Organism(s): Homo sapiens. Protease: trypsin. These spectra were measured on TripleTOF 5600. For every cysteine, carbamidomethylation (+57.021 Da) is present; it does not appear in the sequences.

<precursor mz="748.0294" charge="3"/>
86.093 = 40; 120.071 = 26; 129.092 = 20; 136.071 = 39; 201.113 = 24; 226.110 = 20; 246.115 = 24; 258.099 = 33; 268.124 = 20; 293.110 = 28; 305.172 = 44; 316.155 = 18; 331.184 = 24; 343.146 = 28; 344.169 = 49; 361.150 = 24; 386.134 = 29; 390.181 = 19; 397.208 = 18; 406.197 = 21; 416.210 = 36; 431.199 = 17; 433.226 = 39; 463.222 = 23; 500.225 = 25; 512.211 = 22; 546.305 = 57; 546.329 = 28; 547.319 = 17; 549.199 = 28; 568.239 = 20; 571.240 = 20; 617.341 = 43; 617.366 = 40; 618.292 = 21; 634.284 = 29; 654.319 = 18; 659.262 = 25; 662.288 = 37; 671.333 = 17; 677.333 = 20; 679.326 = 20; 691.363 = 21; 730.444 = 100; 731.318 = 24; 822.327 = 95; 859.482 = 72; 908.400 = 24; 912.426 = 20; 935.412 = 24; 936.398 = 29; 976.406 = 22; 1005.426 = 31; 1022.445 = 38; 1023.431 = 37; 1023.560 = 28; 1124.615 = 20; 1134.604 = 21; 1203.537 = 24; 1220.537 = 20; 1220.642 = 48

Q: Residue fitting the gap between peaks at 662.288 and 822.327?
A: For a gap of 160.039, the match is cysteine (C) with carbamidomethylation, with residue mass 160.031.

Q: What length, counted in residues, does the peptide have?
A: Peptide length = 19 residues.

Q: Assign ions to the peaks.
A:
  546.329 y_5
  617.366 y_6 +A
  730.444 y_7 +L
  859.482 y_8 +E
  1220.642 y_11 +PTY
  662.288 b_5
  822.327 b_6 +C
  935.412 b_7 +L
  1022.445 b_8 +S
  1220.537 b_10 +PT
  416.210 y_4-NH3
  1005.426 b_8-NH3
  1203.537 b_10-NH3
  406.197 internal YEL
  659.262 internal PQCLC

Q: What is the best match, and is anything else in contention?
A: YPQCLCLSPTYELALQTGK
Confidence in the match: secure

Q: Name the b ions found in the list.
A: b5, b6, b7, b8 and b10.

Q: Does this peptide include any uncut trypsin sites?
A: It has none.

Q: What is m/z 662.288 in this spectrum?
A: m/z 662.288 is identified as b_5, representing the first 5 residues (YPQCL), charge 1+.

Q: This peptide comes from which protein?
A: ATP-dependent RNA helicase DDX19A (DDX19A, Q9NUU7), residues 161 to 179; it is shared, with other genes numbering 1.